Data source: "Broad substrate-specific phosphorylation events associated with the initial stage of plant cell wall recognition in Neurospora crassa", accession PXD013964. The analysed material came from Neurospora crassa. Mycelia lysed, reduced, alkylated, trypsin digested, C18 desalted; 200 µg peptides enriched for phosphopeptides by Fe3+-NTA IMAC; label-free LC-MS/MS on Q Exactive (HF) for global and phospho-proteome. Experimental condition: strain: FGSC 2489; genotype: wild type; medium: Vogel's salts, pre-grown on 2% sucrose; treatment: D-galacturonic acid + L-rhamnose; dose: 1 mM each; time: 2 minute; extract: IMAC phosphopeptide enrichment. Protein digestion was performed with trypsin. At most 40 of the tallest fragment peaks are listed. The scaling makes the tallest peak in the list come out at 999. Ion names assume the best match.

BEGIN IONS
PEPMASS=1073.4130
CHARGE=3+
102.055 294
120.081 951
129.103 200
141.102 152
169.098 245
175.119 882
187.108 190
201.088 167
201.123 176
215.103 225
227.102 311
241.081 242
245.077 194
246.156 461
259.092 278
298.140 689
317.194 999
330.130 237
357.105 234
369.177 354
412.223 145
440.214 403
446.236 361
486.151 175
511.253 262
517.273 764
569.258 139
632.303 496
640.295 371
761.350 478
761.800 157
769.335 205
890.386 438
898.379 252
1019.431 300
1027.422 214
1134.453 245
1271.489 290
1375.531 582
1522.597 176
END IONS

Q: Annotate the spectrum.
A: [(175.119, "y1"), (246.156, "y2"), (317.194, "y3"), (446.236, "y4"), (517.273, "y5"), (632.303, "y6"), (761.350, "y7"), (890.386, "y8"), (1019.431, "y9"), (1134.453, "y10"), (169.098, "b2"), (298.140, "b3"), (369.177, "b4"), (440.214, "b5"), (511.253, "b6"), (640.295, "b7"), (769.335, "b8"), (898.379, "b9"), (1027.422, "b10"), (1271.489, "b12"), (1375.531, "y13-H3PO4"), (1522.597, "y14-H3PO4"), (761.800, "y14-H3PO4 2+"), (141.102, "a2"), (187.108, "internal DV-CO"), (201.088, "internal EA"), (215.103, "internal DV"), (227.102, "internal PE"), (241.081, "internal EE-H2O"), (245.077, "internal ED"), (259.092, "internal EE"), (330.130, "internal AEE"), (569.258, "internal PEAAAE"), (102.055, "imm. E"), (120.081, "imm. F")]

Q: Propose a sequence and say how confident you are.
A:
#1 APEAAAEEEEEDVDLFGS(+79.97)DDEEEDAEAAR (very strong, 99%)